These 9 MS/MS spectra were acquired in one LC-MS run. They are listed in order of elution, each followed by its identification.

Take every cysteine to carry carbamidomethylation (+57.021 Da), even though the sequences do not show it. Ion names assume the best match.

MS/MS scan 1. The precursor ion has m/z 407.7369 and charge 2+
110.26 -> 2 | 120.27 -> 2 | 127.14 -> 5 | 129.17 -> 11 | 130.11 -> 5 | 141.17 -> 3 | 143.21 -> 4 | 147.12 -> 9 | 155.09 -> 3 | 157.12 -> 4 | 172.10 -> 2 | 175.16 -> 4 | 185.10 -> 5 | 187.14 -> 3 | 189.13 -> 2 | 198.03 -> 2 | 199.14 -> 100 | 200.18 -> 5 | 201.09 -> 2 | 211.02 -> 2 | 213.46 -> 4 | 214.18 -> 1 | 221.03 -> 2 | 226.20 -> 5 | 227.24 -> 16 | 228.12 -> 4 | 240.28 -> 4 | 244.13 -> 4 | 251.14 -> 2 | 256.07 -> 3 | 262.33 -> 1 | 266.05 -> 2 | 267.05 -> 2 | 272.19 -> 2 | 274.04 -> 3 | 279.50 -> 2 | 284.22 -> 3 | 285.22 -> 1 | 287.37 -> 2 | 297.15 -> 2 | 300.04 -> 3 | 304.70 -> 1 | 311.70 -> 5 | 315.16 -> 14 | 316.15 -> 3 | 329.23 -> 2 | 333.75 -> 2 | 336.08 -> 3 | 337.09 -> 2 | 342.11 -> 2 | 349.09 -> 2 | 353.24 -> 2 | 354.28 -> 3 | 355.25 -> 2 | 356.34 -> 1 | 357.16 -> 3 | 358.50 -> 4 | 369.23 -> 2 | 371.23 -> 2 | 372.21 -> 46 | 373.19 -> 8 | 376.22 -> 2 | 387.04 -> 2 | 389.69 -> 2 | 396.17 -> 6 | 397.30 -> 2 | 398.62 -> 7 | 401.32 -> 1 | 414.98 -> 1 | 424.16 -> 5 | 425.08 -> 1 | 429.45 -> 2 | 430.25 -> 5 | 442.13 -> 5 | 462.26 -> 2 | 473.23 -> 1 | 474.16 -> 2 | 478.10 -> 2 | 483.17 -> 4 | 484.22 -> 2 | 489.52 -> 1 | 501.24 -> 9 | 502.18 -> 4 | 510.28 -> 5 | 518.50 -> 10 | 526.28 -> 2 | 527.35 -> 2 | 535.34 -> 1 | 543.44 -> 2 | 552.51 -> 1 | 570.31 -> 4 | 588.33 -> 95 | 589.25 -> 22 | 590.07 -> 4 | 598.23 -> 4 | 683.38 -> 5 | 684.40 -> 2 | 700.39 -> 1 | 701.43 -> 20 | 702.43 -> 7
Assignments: 129.17 y1-H2O | 147.12 y1 | 199.14 a2 | 227.24 b2 | 315.16 y3 | 372.21 y4 | 373.19 y4 13C | 501.24 y5 | 502.18 y5 13C | 570.31 y6-H2O | 588.33 y6 | 589.25 y6 13C | 683.38 y7-H2O | 701.43 y7 | 702.43 y7 13C
First choice: LLSEGPAK
Reliability: 0.99
Elemental formula: C36H63N9O12

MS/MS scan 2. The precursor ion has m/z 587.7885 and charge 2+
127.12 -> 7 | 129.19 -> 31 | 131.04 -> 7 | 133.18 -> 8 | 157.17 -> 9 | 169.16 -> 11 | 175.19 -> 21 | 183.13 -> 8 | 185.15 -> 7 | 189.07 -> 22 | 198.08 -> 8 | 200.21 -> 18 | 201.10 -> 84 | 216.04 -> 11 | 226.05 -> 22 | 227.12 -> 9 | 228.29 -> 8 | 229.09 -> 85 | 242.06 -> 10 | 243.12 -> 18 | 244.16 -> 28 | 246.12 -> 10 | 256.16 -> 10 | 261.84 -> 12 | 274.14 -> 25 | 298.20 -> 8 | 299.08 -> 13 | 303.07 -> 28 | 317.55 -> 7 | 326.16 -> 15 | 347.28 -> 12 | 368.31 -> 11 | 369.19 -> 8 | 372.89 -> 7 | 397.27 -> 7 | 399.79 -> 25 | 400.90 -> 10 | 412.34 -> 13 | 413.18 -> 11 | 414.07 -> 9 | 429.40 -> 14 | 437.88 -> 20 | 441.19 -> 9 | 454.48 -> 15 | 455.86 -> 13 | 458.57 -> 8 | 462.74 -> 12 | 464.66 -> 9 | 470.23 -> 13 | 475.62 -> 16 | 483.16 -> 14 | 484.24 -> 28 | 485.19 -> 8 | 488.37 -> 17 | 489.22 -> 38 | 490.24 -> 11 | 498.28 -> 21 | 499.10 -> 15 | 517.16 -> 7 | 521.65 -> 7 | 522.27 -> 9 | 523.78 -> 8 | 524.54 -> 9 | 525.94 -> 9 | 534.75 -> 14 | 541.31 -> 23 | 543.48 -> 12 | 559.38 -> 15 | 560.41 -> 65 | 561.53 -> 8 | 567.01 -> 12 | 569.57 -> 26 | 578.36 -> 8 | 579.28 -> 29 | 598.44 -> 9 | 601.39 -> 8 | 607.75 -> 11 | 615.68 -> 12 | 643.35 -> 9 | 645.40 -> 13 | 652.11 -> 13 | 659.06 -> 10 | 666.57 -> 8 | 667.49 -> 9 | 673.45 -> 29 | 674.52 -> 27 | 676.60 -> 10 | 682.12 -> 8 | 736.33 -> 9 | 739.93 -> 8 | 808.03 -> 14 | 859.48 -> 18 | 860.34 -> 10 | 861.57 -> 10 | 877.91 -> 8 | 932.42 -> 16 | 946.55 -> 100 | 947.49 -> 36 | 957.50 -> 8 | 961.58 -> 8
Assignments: 157.17 y1-H2O | 175.19 y1 | 201.10 a2 | 229.09 b2 | 246.12 y2 | 298.20 b3-H2O | 303.07 y3 | 484.24 b5-H2O | 485.19 b5-H2O 13C | 489.22 y5 | 490.24 y5 13C | 560.41 y6 | 561.53 y6 13C | 673.45 y7 | 859.48 y9 | 860.34 y9 13C | 946.55 y10 | 947.49 y10 13C
First choice: VESGEIAGEGAR
Reliability: 0.99
Elemental formula: C47H79N15O20

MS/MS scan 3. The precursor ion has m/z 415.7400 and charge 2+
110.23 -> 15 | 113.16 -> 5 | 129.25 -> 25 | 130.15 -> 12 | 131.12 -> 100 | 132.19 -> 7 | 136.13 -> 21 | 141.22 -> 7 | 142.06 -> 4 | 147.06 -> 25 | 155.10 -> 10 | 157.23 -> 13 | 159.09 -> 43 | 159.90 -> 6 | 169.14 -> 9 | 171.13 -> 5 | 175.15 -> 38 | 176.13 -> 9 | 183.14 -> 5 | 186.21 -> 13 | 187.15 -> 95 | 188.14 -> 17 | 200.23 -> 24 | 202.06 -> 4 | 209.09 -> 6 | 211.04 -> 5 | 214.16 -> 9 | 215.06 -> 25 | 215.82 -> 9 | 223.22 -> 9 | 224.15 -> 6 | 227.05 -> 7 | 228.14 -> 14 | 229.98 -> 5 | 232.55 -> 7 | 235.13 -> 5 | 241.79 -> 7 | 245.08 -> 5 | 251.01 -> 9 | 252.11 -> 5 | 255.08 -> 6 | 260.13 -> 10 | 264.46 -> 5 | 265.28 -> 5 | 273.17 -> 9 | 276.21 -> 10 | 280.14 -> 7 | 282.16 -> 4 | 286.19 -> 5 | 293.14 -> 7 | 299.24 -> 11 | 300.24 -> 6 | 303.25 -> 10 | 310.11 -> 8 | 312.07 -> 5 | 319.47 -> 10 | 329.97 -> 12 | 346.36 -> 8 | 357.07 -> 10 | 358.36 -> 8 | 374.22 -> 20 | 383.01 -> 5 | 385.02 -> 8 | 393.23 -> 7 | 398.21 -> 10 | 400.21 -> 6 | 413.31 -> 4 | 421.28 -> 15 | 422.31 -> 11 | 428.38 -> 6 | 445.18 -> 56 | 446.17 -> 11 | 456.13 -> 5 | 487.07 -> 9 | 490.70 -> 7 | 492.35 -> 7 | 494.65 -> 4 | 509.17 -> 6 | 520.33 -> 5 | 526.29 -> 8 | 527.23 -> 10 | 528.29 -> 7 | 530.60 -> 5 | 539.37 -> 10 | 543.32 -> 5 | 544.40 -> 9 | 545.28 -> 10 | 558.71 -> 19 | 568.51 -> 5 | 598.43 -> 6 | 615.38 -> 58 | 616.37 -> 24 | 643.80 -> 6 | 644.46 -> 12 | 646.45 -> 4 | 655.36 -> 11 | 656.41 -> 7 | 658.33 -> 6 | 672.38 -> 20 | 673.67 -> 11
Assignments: 131.12 a2 | 147.06 y1 | 159.09 b2 | 223.22 y4²⁺ | 245.08 a3 | 255.08 b3-H2O | 260.13 y2 | 273.17 b3 | 374.22 y3 | 445.18 y4 | 446.17 y4 13C | 655.36 y6-NH3 | 672.38 y6
First choice: SANIANLK
Reliability: 0.98
Elemental formula: C35H63N11O12

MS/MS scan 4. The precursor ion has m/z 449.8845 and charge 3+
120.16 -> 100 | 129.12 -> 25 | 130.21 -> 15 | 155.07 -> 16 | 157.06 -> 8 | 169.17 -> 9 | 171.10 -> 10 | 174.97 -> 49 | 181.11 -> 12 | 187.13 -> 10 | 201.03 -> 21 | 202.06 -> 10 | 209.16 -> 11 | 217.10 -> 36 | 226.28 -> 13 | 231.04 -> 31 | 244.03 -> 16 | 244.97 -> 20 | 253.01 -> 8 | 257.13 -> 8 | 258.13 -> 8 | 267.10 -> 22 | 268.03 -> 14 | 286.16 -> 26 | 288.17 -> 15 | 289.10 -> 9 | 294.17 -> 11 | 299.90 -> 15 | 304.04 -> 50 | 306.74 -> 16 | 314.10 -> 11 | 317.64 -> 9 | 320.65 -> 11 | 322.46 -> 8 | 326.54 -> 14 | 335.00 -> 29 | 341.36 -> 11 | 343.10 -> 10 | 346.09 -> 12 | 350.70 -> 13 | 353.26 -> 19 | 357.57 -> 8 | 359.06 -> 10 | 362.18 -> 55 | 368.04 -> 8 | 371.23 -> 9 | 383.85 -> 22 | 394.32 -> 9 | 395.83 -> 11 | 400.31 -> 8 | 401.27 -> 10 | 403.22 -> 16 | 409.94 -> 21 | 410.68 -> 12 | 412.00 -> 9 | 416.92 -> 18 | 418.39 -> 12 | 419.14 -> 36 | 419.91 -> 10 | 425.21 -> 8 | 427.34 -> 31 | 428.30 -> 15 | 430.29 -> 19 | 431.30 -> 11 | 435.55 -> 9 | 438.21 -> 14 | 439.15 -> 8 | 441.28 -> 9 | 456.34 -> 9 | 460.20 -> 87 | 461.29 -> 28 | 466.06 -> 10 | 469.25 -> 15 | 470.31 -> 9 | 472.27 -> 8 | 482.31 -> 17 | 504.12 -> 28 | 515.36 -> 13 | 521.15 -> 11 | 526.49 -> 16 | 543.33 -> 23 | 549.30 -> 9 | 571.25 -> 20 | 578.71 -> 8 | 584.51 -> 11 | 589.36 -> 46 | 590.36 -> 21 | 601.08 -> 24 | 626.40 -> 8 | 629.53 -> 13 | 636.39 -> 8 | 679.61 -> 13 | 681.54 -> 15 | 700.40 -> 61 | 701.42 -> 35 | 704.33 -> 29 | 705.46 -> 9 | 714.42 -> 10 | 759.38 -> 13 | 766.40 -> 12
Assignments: 174.97 y1 | 244.03 b2 | 304.04 y2 | 359.06 b3 | 403.22 y3 or y7²⁺ | 430.29 b4 | 460.20 y4 | 461.29 y4 13C | 543.33 b5 | 589.36 y5 | 590.36 y5 13C | 704.33 y6 | 705.46 y6 13C | 759.38 b7
First choice: DKDALTDEGVER
Reliability: 0.99
Elemental formula: C54H90N16O24

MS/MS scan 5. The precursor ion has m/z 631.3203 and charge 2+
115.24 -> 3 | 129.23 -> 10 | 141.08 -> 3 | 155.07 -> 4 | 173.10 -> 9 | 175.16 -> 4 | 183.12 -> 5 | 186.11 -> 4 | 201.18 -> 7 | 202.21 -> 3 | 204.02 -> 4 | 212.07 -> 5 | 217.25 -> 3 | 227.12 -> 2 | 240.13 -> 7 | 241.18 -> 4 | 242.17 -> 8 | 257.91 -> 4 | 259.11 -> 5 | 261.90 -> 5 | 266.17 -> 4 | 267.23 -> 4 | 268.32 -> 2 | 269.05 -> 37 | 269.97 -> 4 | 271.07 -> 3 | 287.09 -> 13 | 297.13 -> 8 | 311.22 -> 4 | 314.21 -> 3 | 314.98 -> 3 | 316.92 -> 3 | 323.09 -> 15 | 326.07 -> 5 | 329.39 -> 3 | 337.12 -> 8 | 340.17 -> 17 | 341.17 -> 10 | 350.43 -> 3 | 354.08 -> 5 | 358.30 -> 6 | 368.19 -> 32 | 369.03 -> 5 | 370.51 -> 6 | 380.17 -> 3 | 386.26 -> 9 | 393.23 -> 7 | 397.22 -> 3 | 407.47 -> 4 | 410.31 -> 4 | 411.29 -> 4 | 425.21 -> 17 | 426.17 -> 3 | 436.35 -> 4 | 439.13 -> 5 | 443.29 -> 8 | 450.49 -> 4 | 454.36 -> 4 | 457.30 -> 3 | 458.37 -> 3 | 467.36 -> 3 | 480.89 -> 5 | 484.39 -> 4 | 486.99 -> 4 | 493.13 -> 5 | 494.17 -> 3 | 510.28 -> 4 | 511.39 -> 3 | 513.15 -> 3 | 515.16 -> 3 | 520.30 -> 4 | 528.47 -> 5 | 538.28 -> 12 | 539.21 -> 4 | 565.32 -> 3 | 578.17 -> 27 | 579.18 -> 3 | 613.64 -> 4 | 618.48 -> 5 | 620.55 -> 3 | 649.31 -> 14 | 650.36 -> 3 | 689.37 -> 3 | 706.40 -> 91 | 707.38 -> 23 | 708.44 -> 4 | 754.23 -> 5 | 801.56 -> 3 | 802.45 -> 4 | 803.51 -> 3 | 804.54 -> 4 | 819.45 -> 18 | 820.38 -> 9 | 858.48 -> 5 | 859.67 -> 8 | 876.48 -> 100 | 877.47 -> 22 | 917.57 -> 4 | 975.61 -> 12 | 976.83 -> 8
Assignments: 175.16 y1 | 186.11 b3 | 269.05 b4-H2O | 287.09 b4 | 358.30 a5 | 368.19 b5-H2O | 369.03 b5-H2O 13C | 386.26 b5 | 393.23 y3 | 425.21 b6-H2O | 426.17 b6-H2O 13C | 443.29 b6 | 538.28 b7-H2O | 539.21 b7-H2O 13C | 578.17 y5 | 579.18 y5 13C | 649.31 y6 | 650.36 y6 13C | 689.37 y7-NH3 | 706.40 y7 | 707.38 y7 13C | 802.45 y8-NH3 | 819.45 y8 | 820.38 y8 13C | 858.48 y9-H2O | 876.48 y9 | 877.47 y9 13C | 975.61 y10
First choice: GGATVGIGAGQMSR
Reliability: 0.99
Elemental formula: C50H88N18O18S

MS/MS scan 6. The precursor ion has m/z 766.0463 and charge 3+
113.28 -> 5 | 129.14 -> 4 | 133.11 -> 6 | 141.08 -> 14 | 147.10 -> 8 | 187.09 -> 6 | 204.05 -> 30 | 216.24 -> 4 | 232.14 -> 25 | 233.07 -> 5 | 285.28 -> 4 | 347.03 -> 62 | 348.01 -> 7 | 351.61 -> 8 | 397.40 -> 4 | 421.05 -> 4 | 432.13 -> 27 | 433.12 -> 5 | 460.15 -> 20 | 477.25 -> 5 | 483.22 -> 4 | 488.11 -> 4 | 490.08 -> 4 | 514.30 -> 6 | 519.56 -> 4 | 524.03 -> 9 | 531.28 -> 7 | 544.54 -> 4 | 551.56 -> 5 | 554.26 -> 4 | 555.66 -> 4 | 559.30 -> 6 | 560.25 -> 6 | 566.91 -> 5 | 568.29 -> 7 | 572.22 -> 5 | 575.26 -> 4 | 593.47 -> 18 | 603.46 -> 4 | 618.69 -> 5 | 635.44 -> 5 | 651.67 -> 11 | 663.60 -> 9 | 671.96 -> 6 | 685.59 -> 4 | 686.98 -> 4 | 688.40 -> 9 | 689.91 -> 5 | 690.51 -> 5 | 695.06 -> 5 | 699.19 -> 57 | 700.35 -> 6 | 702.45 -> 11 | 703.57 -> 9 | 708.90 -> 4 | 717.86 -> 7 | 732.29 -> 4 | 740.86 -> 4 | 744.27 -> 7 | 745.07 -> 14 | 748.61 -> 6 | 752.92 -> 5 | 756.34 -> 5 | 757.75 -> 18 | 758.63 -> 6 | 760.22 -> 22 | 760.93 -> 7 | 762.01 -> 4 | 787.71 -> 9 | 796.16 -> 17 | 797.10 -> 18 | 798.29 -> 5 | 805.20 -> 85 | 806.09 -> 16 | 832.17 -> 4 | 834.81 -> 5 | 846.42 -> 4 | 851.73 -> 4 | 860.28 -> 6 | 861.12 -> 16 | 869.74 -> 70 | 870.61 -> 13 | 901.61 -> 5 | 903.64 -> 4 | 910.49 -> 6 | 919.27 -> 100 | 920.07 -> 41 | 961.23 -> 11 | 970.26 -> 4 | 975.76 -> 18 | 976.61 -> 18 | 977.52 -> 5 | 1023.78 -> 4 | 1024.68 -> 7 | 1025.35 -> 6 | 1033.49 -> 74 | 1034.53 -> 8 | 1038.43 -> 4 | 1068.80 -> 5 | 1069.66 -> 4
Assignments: 133.11 a1 | 147.10 y1 | 204.05 a2 | 232.14 b2 | 347.03 b3 | 432.13 a4 | 460.15 b4 | 477.25 y5 | 559.30 b5 | 663.60 y12²⁺ | 688.40 b6 | 699.19 y13²⁺ | 702.45 y7 | 760.22 parent-H2O³⁺ | 796.16 y15-H2O²⁺ | 805.20 y15²⁺ | 869.74 y16²⁺ | 919.27 y17²⁺ | 975.76 y18²⁺ | 1033.49 y19²⁺
First choice: CADIVEPDARQPELPKGSADK
Reliability: 0.99
Elemental formula: C96H158N28O35S

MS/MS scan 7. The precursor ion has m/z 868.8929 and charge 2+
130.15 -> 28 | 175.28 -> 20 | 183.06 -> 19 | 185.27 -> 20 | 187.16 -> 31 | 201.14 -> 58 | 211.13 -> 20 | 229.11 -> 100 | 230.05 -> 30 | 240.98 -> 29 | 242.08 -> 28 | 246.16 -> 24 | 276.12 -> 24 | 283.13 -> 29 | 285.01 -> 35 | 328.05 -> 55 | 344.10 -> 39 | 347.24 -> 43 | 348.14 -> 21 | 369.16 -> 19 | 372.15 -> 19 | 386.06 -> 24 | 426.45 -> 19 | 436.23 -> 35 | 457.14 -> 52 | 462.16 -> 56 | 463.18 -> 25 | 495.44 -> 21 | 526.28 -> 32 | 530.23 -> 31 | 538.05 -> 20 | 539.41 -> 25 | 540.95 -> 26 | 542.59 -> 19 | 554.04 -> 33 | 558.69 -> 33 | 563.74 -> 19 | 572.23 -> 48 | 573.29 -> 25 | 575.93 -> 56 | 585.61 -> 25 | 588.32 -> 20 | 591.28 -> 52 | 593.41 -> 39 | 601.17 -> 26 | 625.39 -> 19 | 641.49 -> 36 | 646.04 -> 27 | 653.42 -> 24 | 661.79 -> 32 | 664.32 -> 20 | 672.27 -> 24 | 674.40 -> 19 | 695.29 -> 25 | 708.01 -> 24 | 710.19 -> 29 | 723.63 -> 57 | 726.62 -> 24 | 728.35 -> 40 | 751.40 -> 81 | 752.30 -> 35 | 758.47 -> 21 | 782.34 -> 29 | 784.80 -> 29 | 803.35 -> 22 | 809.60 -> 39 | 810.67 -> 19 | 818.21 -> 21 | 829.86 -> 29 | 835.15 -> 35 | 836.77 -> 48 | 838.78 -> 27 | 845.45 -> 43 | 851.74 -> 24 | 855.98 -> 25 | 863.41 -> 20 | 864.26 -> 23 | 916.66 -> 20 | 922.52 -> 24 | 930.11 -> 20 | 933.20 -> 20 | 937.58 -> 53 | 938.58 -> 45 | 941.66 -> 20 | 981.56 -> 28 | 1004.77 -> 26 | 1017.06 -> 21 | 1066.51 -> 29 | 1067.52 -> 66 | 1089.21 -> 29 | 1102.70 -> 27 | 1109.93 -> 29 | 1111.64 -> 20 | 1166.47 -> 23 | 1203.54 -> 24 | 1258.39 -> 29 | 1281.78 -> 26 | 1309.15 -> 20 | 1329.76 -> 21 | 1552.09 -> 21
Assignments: 175.28 y1 | 201.14 a2 | 211.13 b2-H2O | 229.11 b2 | 276.12 y2 | 328.05 b3 | 347.24 y3 | 457.14 b4 | 462.16 y4 | 572.23 b5 | 593.41 y5 | 653.42 b6-H2O | 664.32 y6 | 751.40 y7 | 752.30 y7 13C | 782.34 b7-H2O | 937.58 y8 | 1066.51 y9
First choice: DLVEDVEWSAMDATR
Reliability: 0.99
Elemental formula: C73H113N19O28S

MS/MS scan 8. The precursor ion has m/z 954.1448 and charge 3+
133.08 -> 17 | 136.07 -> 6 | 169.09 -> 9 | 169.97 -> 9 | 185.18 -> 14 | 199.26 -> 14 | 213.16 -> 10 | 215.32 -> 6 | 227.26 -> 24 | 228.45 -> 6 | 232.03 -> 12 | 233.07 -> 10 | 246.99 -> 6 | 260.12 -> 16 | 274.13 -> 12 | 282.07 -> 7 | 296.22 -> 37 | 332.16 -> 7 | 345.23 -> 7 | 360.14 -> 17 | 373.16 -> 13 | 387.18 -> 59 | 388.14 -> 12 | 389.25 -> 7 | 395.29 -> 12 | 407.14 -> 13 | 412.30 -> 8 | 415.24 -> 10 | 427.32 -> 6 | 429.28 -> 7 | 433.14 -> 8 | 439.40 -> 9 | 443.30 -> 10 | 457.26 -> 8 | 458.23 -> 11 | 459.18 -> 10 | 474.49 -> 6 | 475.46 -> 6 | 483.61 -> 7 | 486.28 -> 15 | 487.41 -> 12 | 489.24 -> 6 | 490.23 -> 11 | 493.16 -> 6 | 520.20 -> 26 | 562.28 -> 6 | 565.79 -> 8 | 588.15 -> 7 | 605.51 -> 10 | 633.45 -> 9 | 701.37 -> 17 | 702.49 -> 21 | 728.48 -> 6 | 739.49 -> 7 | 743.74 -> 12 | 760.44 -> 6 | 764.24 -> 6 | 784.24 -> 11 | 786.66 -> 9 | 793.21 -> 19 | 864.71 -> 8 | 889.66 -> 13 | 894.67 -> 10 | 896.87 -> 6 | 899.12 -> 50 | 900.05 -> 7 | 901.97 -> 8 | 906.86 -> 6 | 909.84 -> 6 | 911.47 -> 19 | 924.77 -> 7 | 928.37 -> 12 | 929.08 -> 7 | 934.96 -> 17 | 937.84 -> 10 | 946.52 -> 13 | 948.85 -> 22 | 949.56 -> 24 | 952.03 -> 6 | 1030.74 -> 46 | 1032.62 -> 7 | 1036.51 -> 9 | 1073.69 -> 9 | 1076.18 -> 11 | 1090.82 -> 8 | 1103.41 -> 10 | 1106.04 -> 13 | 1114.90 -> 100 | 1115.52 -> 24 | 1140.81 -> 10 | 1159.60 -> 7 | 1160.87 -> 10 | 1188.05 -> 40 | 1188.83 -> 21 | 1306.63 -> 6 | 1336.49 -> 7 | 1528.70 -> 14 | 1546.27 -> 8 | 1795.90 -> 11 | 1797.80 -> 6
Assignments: 136.07 imm Y | 227.26 b2 | 360.14 y4 | 387.18 b3 | 388.14 b3 13C | 458.23 a4 | 486.28 b4 | 489.24 y14³⁺ | 701.37 y7 | 946.52 b8-H2O | 948.85 y18²⁺ | 1030.74 y19²⁺ | 1106.04 y21-NH3²⁺ or y21-H2O²⁺ | 1114.90 y21²⁺ | 1159.60 y11 | 1188.05 y22²⁺ | 1306.63 y12 | 1795.90 y17
First choice: ILCVFPAYTPSFGTFSHAYPLMGGVK
Reliability: 0.90
Elemental formula: C136H198N30O34S2

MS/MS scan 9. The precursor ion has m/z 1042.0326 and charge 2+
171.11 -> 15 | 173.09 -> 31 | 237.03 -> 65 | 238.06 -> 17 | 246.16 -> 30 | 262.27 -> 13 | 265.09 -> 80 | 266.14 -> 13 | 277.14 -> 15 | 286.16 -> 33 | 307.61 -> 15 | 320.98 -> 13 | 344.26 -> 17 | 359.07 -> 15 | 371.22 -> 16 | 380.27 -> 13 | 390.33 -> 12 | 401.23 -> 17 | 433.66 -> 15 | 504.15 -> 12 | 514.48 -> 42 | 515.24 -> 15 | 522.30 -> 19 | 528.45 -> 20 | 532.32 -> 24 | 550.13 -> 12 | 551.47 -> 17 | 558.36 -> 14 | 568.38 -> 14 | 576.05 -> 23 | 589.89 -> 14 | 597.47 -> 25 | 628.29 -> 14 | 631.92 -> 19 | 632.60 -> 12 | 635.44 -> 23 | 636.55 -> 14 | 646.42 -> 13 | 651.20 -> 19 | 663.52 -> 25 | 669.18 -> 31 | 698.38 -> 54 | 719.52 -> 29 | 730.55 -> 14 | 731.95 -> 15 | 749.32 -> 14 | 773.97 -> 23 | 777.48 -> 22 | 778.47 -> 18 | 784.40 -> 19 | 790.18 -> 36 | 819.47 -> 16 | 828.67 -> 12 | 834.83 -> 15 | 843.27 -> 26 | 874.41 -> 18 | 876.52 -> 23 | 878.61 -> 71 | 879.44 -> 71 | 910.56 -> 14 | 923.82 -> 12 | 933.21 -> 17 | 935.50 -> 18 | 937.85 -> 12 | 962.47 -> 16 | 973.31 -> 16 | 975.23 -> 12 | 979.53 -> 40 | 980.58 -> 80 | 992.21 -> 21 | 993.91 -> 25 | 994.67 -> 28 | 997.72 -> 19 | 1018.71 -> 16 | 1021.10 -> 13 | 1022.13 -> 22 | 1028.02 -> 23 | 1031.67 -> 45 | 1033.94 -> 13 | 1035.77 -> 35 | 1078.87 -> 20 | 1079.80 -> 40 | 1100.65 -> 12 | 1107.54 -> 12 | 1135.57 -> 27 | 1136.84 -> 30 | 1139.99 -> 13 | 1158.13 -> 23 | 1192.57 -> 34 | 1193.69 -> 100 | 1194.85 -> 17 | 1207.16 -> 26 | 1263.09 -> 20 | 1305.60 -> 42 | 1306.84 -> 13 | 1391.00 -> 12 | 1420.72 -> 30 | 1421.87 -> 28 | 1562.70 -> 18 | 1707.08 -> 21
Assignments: 237.03 a2 | 246.16 y2 | 265.09 b2 | 522.30 y4 | 532.32 b5-H2O | 550.13 b5 | 568.38 y10²⁺ | 878.61 y7 | 962.47 y8-NH3 | 979.53 y8 | 1135.57 y10 | 1192.57 y11 | 1305.60 y12 | 1420.72 y13 | 1421.87 y13 13C
First choice: TYLGDIDLGGVTPMQYLAR
Reliability: 0.99
Elemental formula: C93H147N23O29S

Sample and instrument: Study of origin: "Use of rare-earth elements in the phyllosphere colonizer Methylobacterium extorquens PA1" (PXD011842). The sample was taken from Methylorubrum extorquens PA1. Sample conditions: strain: PA1; material: bacterial cells. Enzyme used for proteolysis: trypsin. The peptide ions were fragmented by HCD; the mass spectrometer was Orbitrap Fusion. Low-resolution MS/MS; allow 0.5 m/z on fragment masses.